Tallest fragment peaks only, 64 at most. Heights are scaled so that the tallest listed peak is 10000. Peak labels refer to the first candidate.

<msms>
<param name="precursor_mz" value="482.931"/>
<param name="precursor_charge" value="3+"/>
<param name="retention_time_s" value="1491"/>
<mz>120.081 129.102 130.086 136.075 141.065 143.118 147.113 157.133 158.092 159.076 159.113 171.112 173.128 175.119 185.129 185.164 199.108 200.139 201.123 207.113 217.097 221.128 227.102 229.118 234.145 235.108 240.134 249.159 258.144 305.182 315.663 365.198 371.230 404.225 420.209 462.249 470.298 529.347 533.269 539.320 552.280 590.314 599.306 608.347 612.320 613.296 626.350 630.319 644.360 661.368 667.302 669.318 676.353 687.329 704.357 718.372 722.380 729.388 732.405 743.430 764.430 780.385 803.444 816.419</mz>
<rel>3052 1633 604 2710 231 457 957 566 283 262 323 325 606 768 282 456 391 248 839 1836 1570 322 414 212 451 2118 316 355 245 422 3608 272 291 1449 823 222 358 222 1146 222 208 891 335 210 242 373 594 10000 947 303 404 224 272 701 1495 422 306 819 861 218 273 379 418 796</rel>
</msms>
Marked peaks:
- 129.102: y1-H2O
- 130.086: y1-NH3
- 147.113: y1
- 234.145: y2
- 240.134: b2-H2O
- 258.144: b2
- 305.182: y3
- 371.230: b3
- 420.209: y4
- 470.298: b4
- 539.320: b5-H2O
- 590.314: y6
- 626.350: b6-H2O
- 644.360: b6
- 687.329: y7-NH3
- 704.357: y7
- 743.430: b7
Assignment: KELVSSVNGLDASK
Match confidence: firm, 99%
Lower-ranked matches: none found
Modified residues: none; Formula: C61H107N17O23; Calculated mass: 1445.7726 Da; Matched intensity: 21%; Backbone bonds with an ion: 10 of 13; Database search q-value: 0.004; Measured neutral mass: 1445.771 Da

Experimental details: Digested with trypsin. Instrument: Q Exactive HF, HCD.